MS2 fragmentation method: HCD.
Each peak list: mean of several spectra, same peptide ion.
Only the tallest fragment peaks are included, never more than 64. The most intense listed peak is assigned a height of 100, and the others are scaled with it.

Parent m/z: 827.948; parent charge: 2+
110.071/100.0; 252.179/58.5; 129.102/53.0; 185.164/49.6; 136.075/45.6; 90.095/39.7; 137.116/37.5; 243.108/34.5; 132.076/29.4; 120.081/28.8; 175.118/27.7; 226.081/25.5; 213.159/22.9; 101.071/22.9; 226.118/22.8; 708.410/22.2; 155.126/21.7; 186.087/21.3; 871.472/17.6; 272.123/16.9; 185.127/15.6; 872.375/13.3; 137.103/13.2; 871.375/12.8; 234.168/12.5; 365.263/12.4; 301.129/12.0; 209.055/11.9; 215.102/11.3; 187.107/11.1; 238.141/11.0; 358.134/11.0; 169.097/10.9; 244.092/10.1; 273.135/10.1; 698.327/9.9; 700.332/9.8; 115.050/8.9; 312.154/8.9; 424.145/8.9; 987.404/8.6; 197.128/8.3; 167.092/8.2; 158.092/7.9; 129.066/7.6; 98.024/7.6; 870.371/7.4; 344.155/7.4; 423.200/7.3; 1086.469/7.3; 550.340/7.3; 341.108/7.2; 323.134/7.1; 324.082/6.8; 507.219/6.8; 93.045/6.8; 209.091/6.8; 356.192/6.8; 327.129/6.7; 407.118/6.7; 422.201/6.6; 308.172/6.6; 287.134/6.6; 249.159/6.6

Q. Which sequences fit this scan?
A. LVNQDTLYGTGQLPK[Label:13C(6)15N(2)]
Estimated probability: 99%
Other contenders: n/a

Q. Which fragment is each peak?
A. [(155.126, "y1"), (252.179, "y2"), (365.263, "y3"), (550.340, "y5"), (708.410, "y7"), (871.472, "y8"), (213.159, "b2"), (137.116, "y1-H2O"), (234.168, "y2-H2O"), (185.164, "a2"), (287.134, "internal TGQ"), (344.155, "internal GTGQ"), (358.134, "internal NQD"), (101.071, "immonium Q"), (136.075, "immonium Y")]

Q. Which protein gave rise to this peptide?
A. Serine--tRNA ligase (serS, P0A8L1), residues 198 to 212.

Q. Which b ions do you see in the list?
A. b2.

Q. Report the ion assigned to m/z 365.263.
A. The signal at m/z 365.263 corresponds to y3, namely the last 3 residues (LPK), charge 1+.

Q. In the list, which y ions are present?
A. y1, y2, y3, y5, y7 and y8.